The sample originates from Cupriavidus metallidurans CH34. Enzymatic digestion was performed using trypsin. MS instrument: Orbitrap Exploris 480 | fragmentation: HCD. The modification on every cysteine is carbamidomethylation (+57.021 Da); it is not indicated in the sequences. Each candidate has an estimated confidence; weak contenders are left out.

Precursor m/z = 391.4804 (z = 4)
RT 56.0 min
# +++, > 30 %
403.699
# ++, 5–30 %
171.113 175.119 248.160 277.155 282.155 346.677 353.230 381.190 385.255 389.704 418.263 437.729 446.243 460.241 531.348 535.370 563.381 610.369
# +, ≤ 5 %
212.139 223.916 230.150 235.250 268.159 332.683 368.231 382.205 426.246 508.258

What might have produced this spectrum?
RPATHENLLLGITK
How sure: 99%

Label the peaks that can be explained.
{"248.16": "y2+", "418.26": "y4+", "531.35": "y5+", "426.25": "b4+", "282.16": "b5++", "346.68": "b6++", "403.70": "b7++", "460.24": "b8++", "230.15": "y2-H2O+", "171.11": "internal-LG"}

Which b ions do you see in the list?
b4, b5, b6, b7 and b8.

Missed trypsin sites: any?
Zero.

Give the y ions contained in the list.
y2, y4 and y5.